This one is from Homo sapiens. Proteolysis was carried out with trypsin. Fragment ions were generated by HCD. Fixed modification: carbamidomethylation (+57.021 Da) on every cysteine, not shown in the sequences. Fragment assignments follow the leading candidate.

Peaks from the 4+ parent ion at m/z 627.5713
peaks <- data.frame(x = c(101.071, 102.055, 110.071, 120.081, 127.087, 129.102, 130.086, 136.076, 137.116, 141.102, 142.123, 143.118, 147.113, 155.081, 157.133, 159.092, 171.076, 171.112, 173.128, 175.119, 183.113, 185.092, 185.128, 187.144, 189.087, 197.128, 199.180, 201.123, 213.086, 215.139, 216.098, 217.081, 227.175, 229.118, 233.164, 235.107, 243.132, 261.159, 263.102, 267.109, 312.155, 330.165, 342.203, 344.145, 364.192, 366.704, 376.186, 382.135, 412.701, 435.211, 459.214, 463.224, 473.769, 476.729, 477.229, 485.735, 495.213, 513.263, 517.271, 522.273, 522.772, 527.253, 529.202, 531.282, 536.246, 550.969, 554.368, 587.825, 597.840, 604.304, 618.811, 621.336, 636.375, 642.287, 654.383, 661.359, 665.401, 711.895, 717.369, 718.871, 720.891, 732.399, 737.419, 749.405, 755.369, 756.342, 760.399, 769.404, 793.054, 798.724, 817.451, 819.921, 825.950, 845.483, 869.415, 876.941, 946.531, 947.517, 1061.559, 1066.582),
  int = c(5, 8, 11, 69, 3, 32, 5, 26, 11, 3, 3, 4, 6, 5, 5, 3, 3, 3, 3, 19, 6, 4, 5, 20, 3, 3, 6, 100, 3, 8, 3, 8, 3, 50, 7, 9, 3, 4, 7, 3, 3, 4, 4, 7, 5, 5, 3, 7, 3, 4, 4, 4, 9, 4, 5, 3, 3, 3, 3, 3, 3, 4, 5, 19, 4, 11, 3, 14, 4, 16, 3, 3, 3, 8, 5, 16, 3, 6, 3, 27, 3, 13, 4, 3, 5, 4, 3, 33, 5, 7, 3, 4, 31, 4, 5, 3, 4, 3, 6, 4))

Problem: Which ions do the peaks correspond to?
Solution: imm. E 102.06, imm. H 110.07, imm. F 120.08, y1 175.12, internal-TI-28 187.14, internal-TD-28 189.09, internal-TI-18 197.13, a2 201.12, internal-TI 215.14, internal-NT 216.10, internal-TD 217.08, b2 229.12, internal-FL-28 233.16, internal-DF-28 235.11, internal-FL 261.16, internal-DF 263.10, internal-EH 267.11, a3 330.17, y6^2 366.70, internal-DFL 376.19, internal-N(+0.98)EH 382.14, b7^2 435.21, y8^2 473.77, b8-18^2 476.73, b8^2 485.74, y13^3 513.26, y4 517.27, y9-18^2 522.27, y9-17^2 522.77, b9-18^2 527.25, internal-N(+0.98)EHF 529.20, y9^2 531.28, y10^2 587.83, y5 604.30, b5 642.29, y11^2 661.36, y18^3 717.37, y12^2 718.87, y6 732.40, b6 755.37, y20^3 798.72, y14^2 819.92, y7 845.48, b7 869.42, y15^2 876.94, y8 946.53, y9 1061.56

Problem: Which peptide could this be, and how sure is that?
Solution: LN(+0.98)EHFLNTTDFLDTIKSNLDR
How sure: firm

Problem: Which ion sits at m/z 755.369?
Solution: For m/z 755.369, the assignment is b6: the first 6 residues (LNEHFL), charge 1+.

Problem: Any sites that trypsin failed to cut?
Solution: 1, located after K16.

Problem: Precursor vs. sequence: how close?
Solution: m/z (calc) = 627.5658; error = +8.8 ppm.